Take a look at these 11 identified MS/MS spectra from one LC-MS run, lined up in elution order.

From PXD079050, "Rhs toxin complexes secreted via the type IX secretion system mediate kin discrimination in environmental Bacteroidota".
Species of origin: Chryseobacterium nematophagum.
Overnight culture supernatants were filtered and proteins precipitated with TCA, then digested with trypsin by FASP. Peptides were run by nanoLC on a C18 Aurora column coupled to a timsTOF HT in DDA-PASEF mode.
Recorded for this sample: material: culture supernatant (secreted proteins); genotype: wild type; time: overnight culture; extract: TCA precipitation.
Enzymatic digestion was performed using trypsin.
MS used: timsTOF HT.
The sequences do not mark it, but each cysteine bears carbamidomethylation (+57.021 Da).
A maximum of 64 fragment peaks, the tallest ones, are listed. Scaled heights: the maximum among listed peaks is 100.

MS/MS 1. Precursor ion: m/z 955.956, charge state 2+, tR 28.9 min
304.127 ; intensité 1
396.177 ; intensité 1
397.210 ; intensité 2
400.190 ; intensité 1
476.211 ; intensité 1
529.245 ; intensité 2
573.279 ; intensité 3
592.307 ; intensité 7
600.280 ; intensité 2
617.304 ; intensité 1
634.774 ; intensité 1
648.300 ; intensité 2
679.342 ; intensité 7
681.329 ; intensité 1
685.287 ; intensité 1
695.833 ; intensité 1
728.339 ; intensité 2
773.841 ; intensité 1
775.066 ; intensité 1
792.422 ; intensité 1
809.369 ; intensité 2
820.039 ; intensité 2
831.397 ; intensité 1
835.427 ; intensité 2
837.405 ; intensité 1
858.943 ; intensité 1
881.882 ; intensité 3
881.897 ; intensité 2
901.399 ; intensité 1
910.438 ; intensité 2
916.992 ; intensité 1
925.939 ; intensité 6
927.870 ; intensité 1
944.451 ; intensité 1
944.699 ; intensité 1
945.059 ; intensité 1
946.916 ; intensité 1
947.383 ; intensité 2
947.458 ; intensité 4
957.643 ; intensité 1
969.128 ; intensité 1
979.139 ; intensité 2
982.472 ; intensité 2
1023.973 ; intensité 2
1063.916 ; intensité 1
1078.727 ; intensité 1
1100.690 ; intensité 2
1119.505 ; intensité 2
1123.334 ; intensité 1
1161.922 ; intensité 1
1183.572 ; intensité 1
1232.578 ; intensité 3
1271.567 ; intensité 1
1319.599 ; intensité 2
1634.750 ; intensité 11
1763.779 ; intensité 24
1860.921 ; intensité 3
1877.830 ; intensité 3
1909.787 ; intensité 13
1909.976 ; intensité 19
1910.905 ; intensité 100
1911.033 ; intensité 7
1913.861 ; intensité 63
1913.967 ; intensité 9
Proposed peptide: YLHDAQNNYISPYQGK (prob. 90%)
Protein: Uncharacterized protein (D1632_04405, A0A3M7LD27)
Assigned peaks:
529.245  b4
592.307  y5
600.280  b5
679.342  y6
728.339  b6
792.422  y7
809.369  y14-NH3²⁺
947.458  prec-NH3²⁺
1119.505  b9
1183.572  y10
1232.578  b10
1319.599  b11
1634.750  y14
1910.905  prec

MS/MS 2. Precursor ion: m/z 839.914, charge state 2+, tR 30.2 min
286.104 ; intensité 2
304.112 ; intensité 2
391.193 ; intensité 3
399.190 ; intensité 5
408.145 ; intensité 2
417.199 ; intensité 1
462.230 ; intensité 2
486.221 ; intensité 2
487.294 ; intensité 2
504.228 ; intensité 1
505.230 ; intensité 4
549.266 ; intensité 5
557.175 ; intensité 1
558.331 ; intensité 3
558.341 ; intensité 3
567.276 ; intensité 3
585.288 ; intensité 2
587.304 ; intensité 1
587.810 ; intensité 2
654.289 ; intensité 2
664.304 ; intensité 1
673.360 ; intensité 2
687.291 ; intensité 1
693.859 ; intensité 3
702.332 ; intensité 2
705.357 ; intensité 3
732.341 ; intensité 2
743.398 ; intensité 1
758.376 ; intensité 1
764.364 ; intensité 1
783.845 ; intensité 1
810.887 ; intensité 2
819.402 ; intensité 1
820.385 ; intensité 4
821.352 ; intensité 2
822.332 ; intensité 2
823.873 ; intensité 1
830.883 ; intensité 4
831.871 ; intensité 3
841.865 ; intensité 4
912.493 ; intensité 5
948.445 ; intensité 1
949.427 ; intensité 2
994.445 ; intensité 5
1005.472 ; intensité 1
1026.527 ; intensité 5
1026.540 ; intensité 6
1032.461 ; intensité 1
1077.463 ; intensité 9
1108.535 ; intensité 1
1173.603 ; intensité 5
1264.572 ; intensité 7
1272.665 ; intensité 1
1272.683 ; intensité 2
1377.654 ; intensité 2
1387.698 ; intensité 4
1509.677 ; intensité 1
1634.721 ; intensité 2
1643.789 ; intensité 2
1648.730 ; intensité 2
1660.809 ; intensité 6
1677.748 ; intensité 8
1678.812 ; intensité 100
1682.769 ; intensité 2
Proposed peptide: YENVFNAPADAPSKR (prob. 90%)
Assigned peaks:
487.294  y4
558.331  y5
587.304  y11²⁺
587.810  y11²⁺ iso1
673.360  y6
693.859  y13²⁺
758.376  y14²⁺
821.352  b7-NH3
912.493  y9
1026.527  y10
1173.603  y11
1272.665  y12
1678.812  prec

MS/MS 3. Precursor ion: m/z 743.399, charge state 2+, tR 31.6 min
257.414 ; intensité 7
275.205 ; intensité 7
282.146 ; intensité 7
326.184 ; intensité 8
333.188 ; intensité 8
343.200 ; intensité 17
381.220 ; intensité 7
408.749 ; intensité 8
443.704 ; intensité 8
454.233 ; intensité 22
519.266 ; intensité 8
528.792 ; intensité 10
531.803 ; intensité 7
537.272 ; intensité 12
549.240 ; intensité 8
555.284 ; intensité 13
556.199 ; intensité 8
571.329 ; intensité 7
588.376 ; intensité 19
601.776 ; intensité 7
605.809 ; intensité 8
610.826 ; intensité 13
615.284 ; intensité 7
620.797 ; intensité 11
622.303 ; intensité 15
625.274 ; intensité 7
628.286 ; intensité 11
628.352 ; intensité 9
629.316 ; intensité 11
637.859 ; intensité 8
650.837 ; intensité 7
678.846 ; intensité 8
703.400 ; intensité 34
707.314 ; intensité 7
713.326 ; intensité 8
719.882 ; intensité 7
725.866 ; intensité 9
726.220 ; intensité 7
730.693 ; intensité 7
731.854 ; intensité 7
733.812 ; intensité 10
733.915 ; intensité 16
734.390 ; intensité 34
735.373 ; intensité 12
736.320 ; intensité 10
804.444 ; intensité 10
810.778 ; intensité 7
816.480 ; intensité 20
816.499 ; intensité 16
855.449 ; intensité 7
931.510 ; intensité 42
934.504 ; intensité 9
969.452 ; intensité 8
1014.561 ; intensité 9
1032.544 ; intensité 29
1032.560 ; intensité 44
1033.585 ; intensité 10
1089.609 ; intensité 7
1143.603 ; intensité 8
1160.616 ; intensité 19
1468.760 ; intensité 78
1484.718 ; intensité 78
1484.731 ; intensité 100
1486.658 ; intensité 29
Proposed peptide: [Gln->pyro-Glu]-QTLQTDIDAEIKK (prob. 99%)
Assigned peaks:
275.205  y2
343.200  y6-H2O²⁺
408.749  y7²⁺
454.233  b4
537.272  b5-H2O
555.284  b5
588.376  y5
628.352  y11-H2O²⁺
703.400  y6
734.390  prec-H2O²⁺
816.480  y7
931.510  y8
969.452  b9
1014.561  y9-H2O
1032.560  y9
1143.603  y10-NH3
1160.616  y10

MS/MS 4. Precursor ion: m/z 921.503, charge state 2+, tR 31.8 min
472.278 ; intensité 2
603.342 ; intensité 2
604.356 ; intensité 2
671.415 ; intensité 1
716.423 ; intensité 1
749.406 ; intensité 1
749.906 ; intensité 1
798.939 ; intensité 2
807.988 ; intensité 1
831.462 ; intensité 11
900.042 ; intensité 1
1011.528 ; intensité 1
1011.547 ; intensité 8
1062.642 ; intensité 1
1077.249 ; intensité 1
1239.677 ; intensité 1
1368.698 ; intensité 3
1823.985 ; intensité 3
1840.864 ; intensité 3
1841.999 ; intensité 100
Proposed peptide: VFVKELDPNEKAPDIK (prob. 90%)
Protein: Lipoprotein (D1632_13195, A0A3M7L8L6)
Assigned peaks:
472.278  y4
603.342  b5
671.415  y6
716.423  b6
831.462  b7
1011.547  y9
1239.677  y11
1368.698  y12
1841.999  prec

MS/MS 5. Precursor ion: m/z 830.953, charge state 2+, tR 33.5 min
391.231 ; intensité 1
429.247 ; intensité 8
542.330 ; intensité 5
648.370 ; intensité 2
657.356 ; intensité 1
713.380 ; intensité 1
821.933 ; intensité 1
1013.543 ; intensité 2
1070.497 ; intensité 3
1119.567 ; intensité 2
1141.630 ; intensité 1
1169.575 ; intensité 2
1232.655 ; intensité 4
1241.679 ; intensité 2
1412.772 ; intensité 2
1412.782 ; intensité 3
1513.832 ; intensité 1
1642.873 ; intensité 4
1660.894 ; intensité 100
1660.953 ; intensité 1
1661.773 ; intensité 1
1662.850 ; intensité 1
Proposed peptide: FTGLTKGEAVDIPGQK (prob. 90%)
Protein: Outer membrane protein assembly factor BamA (bamA, A0A3M7TE86)
Assigned peaks:
429.247  y4
542.330  y5
648.370  b6
657.356  y6
821.933  prec-H2O²⁺
1013.543  y10
1119.567  b11
1141.630  y11
1232.655  b12
1412.772  y14
1513.832  y15
1660.894  prec

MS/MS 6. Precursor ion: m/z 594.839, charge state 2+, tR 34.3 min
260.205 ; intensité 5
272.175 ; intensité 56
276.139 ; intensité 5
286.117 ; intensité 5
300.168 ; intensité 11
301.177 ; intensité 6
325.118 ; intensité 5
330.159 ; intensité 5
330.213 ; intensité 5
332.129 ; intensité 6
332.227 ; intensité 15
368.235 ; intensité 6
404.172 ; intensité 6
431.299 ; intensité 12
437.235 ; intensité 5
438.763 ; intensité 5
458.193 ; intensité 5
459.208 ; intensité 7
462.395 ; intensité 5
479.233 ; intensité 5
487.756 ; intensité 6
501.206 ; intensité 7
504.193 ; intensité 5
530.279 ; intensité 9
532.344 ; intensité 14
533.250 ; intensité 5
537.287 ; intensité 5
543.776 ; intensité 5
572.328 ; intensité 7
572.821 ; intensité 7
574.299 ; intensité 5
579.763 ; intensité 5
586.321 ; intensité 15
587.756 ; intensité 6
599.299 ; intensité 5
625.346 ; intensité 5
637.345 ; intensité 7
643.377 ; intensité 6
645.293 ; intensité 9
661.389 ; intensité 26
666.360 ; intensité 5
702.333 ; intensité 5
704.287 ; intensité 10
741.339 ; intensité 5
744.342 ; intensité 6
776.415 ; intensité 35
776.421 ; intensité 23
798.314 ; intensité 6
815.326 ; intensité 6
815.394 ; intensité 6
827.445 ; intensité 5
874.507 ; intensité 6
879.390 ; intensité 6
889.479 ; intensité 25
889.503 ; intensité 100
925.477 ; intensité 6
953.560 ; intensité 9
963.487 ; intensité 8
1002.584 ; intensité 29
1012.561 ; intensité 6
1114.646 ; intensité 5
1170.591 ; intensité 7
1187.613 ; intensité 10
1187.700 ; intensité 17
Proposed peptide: WILDETVKGK (prob. 99%)
Protein: META domain-containing protein (D1632_12950, A0A3M7LAD6)
Assigned peaks:
272.175  a2
300.168  b2
332.227  y3
431.299  y4
459.208  int LDET
532.344  y5
586.321  prec-NH3²⁺
643.377  y6-H2O
661.389  y6
776.415  y7
889.503  y8
1002.584  y9

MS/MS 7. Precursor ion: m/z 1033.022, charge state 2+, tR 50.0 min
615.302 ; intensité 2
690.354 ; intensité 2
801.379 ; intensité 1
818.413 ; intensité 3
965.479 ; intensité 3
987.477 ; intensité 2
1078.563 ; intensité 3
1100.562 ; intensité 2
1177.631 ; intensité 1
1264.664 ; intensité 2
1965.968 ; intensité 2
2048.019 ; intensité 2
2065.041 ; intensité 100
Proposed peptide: VPTSTEWSVLFQNNTVSR (prob. 90%)
Protein: Uncharacterized protein (D1632_15980, A0A3M7L8X8)
Assigned peaks:
615.302  b6
690.354  y6
801.379  b7
818.413  y7
965.479  y8
987.477  b9
1078.563  y9
1100.562  b10
1177.631  y10
1264.664  y11
1965.968  y17
2065.041  prec

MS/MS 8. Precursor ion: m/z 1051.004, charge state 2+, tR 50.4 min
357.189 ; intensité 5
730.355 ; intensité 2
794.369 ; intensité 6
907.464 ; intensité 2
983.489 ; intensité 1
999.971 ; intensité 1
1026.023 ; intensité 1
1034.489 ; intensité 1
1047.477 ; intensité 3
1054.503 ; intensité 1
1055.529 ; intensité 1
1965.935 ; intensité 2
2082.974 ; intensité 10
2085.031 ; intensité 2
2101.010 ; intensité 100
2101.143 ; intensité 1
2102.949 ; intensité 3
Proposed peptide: NKNPEFSMVFIAFNGEEK (prob. 90%)
Assigned peaks:
357.189  b3
730.355  b6
794.369  y7
907.464  y8
1047.477  b9
1054.503  y9
2101.010  prec

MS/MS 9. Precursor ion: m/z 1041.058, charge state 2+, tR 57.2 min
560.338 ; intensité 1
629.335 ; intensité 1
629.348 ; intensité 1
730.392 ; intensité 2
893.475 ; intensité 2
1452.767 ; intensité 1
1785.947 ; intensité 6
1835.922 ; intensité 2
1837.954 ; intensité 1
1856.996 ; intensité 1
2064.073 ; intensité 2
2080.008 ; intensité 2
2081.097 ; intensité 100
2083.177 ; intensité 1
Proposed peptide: [Gln->pyro-Glu]-QIAPHVTSFIETDVTNVVK (prob. 90%)
Protein: Dihydrolipoamide acetyltransferase component of pyruvate dehydrogenase complex (D1632_11965, A0A3M7L6W7)
Assigned peaks:
560.338  y5
629.335  b6
730.392  b7
893.475  y16²⁺
1452.767  y13
1785.947  y16
1835.922  b17
1856.996  y17
2081.097  prec

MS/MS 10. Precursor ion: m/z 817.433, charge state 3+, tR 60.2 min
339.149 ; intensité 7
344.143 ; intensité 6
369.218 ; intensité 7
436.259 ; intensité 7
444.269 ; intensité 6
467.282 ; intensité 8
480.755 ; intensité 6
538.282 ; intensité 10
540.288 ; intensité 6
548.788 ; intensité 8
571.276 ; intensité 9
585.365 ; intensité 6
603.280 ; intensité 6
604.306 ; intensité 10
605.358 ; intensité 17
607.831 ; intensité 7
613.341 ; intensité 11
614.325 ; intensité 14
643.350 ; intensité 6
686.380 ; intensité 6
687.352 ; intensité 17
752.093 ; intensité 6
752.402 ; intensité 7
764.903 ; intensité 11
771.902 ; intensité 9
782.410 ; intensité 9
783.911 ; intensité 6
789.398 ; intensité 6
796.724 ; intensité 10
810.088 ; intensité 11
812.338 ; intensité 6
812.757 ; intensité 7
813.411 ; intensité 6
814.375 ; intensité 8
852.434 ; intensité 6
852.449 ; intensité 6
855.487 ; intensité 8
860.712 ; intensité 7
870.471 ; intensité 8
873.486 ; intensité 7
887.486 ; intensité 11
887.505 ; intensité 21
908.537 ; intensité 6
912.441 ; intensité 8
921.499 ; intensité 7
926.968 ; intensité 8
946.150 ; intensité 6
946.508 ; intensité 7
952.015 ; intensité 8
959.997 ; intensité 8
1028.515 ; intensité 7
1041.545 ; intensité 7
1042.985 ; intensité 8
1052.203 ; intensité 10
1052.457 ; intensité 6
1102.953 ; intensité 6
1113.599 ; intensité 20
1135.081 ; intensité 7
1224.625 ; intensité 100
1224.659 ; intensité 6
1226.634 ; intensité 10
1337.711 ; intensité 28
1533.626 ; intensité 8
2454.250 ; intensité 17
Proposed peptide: VFTAQLLNPELPQFTNVVYEK (prob. 90%)
Assigned peaks:
538.282  y4
604.306  y10-NH3²⁺
643.350  b6-NH3
687.352  int PQFTNV
782.410  y13²⁺
852.449  y7
870.471  b8-NH3
887.505  b8
1113.599  b10
1224.625  y10
1337.711  y11

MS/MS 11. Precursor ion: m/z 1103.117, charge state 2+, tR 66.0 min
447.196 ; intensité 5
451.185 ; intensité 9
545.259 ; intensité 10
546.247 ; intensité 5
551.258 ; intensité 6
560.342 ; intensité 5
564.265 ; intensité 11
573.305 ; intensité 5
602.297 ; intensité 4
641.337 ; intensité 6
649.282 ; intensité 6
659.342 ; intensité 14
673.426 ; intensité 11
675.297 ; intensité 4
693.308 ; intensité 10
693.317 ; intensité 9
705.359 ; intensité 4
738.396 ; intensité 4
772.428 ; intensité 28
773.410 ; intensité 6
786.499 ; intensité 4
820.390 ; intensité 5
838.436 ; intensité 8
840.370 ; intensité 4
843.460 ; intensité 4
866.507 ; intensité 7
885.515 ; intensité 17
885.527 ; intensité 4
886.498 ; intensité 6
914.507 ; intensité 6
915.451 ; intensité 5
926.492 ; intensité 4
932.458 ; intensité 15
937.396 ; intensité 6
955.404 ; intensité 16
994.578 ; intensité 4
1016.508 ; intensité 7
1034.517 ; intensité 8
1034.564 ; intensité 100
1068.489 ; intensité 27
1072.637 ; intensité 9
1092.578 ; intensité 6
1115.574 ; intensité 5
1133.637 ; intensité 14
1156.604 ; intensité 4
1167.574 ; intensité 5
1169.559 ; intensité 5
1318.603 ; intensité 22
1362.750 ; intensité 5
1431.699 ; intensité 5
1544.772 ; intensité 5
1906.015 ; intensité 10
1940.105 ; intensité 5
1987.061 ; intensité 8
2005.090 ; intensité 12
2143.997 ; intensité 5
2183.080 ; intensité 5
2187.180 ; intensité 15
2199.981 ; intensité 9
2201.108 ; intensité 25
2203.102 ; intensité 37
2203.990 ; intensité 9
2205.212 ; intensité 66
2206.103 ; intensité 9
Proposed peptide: TVVGSFNDITVNTAIISNIVK (prob. 90%)
Assigned peaks:
560.342  y5
573.305  b6-H2O
673.426  y6
705.359  b7
786.499  y7
820.390  b8
915.451  b9-H2O
1016.508  b10-H2O
1034.517  b10
1072.637  y10
1115.574  b11-H2O
1906.015  y18
2005.090  y19
2205.212  prec